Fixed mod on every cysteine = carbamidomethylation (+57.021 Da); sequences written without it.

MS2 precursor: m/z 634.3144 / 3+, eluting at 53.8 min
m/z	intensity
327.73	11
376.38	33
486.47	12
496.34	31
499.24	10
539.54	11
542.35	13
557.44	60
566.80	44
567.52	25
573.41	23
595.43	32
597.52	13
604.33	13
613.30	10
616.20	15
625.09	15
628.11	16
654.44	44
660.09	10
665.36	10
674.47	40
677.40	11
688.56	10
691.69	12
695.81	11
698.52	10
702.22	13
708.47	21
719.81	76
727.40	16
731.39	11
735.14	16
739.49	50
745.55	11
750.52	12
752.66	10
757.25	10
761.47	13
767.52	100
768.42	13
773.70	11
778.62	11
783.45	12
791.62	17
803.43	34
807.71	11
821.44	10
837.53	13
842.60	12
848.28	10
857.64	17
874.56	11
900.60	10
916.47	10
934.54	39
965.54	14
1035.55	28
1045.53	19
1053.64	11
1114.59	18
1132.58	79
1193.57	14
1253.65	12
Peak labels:
496.34,y4
595.43,y5
708.47,y6
837.53,y7
1053.64,y9
1253.65,y11
691.69,y12^2
735.14,y13^2
791.62,y14^2
900.60,y16^2
1193.57,b11
597.52,b11^2
Match: TSMLSKAESEELVSYAR, 99%
Calculated monoisotopic mass: 1899.9248 Da
Bonds covered: 10 of 16
Source protein: Phosphatidylinositol 4,5-bisphosphate 5-phosphatase A (INPP5J, A0ABM5F1W0)
Residues: 266-282
Precursor neutral mass: 1899.921 Da
Residues the ladder does not order: S2-M3, A7-E8, S9-E10, S14-R17

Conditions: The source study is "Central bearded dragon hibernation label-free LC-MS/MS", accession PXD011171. Source species: Pogona vitticeps. Digestion enzyme: trypsin. Mass spectrometer used: Orbitrap Fusion Lumos. Expect fragment mass errors of up to 0.5 m/z.